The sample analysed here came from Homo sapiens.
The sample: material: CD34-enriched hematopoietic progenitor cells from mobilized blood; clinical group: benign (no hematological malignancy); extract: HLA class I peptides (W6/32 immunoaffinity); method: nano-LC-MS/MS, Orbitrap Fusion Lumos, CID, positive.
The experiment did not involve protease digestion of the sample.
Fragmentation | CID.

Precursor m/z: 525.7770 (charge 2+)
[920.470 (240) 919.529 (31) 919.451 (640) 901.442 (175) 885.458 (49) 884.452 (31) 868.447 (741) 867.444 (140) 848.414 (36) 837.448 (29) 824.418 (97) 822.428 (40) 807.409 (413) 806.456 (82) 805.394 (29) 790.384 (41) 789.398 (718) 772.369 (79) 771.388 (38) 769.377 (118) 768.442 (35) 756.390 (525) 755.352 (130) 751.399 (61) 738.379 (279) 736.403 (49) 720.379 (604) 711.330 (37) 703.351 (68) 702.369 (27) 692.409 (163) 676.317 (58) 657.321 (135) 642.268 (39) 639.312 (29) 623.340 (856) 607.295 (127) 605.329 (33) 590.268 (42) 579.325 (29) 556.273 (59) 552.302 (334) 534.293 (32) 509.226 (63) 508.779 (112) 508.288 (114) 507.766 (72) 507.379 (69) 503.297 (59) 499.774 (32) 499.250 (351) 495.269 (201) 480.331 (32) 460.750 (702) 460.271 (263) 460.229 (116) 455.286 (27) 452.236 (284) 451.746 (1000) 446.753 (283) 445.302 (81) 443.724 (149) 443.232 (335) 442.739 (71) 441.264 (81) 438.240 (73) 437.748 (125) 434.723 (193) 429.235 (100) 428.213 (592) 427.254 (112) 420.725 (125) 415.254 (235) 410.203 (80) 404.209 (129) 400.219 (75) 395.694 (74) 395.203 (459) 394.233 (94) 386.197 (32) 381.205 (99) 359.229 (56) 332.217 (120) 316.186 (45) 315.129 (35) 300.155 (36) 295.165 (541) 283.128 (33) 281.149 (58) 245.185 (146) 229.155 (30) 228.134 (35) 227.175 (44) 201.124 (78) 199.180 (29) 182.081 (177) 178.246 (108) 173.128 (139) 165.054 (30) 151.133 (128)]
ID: ALDGAAGTVYL
ID confidence: secure
Not ruled out: none
Modified residues: none
Molecular formula: C47H75N11O16
Calculated monoisotopic mass: 1049.5393 Da
Intensity explained: 30%
Cleavages seen: 7 of 10
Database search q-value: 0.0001
Organism: Homo sapiens
Residues the ladder does not order: A1-D3, G4-A5
Assigned peaks: 623.340: y6 | 919.451: b10 | 428.213: b5 | 295.165: y2 | 756.390: b9 | 499.250: b6 | 552.302: y5 | 738.379: b9-H2O | 901.442: b10-H2O | 657.321: b8 | 394.233: y3 | 410.203: b5-H2O | 400.219: a5 | 751.399: y8 | 556.273: b7 | 300.155: b3 | 848.414: y9-H2O | 315.129: internal DGAA | 605.329: y6-H2O | 534.293: y5-H2O | 639.312: b8-H2O